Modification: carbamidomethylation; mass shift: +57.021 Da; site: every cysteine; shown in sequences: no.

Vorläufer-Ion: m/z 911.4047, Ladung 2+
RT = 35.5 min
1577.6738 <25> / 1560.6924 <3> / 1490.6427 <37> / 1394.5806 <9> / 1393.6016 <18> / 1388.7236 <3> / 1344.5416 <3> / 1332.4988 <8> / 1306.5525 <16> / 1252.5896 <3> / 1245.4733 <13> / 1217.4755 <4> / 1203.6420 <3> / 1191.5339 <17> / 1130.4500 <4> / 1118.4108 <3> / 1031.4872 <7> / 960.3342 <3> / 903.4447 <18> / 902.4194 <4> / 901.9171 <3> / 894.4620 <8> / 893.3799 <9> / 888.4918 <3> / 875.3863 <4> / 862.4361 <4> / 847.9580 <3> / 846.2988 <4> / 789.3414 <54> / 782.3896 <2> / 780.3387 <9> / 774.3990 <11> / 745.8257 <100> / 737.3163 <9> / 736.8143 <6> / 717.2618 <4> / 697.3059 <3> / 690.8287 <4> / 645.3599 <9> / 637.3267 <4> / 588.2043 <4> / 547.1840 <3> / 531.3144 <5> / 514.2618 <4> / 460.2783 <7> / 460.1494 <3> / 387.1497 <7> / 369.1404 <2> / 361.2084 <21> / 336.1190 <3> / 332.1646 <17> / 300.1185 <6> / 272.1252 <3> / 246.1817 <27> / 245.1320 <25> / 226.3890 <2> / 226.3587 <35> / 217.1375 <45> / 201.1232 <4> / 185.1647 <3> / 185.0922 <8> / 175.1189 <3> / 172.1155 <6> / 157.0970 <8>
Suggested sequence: MISPSDCQEENAVDVK (confidence 0.99)
Mods: only the fixed ones; Backbone bonds with an ion: 12 of 15; Protein: Folliculin-interacting protein 1 (FNIP1, Q8TF40); Neutral mass: 1820.795 Da; Peptide ends: one end was not made by the enzyme
Explained peaks: int(SP-CO) = 157.0970; int(SP) = 185.0922; int(IS) = 201.1232; a2 = 217.1375; b2 = 245.1320; y2 = 246.1817; int(SPS) = 272.1252; int(PSD) = 300.1185; b3 = 332.1646; y3 = 361.2084; int(QEE-H2O) = 369.1404; int(QEE) = 387.1497; int(PSDC) = 460.1494; y4 = 460.2783; y5 = 531.3144; int(CQEE) = 547.1840; y6 = 645.3599; y12(2+) = 697.3059; y13-H2O(2+) = 736.8143; y13-NH3(2+) = 737.3163; y13(2+) = 745.8257; y7 = 774.3990; y14-H2O(2+) = 780.3387; y14(2+) = 789.3414; y8 = 903.4447; y10 = 1191.5339; y11 = 1306.5525; y12 = 1393.6016; y13 = 1490.6427; y14 = 1577.6738

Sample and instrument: The sample comes from Homo sapiens. Recorded for this sample: strain: MCF7; material: cells; extract: pan-14-3-3 immunoprecipitation. The protease used was trypsin. Fragmentation: HCD; instrument: Orbitrap Exploris 480.